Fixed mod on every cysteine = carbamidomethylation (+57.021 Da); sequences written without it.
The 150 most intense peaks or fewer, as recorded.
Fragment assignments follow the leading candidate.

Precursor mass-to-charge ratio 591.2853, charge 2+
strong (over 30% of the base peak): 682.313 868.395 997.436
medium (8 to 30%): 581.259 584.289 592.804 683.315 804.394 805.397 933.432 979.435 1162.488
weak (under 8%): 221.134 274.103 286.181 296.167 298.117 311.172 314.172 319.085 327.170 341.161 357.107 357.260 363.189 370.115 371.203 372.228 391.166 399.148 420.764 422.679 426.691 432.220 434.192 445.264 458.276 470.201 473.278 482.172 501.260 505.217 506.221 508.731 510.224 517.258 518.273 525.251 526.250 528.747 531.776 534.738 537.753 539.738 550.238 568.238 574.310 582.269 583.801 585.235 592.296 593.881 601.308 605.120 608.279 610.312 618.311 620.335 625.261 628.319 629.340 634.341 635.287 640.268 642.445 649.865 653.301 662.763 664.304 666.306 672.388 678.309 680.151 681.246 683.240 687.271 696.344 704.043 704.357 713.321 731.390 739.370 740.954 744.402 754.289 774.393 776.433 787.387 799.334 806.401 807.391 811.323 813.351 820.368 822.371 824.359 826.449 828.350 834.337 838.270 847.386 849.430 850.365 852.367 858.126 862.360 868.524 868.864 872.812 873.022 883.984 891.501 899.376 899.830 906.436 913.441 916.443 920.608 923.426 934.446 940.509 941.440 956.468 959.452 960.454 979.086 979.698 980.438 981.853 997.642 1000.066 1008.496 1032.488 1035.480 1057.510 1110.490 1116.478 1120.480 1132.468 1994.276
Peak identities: a3 at 286.181, b3-H2O at 296.167, b3 at 314.172, y3 at 363.189, y4 at 510.224, y5 at 581.259, b5 at 601.308, y6-CH4SO at 618.311, y6-H2O at 664.304, y6 at 682.313, y6+i at 683.315, y7-CH4SO at 804.394, y7 at 868.395, y8-CH4SO at 933.432, y8-H2O at 979.435, y8-H2O+i at 980.438, y8 at 997.436
Best match: AIEWTAM[+15.9949]SQ[+0.9840]K
Match probability: 98%
Mods: oxidation on M7 and deamidation on Q9; Calculated monoisotopic mass: 1180.5434 Da; Mass error: +10.7 ppm; Bond coverage: 6 of 9; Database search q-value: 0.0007; Protein: Uncharacterized protein (L914_09889, W2IWL4); Species: Phytophthora nicotianae; Residues the ladder does not order: A1-I2, S8-K10

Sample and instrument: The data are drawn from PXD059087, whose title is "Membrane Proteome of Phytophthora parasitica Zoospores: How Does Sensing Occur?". The analysed material came from Phytophthora nicotianae. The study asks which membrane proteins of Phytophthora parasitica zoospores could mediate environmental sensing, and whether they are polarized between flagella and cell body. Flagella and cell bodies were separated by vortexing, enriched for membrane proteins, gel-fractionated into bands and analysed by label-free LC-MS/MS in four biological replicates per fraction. Enzymatic digestion was performed using trypsin. The instrument used was timsTOF Pro.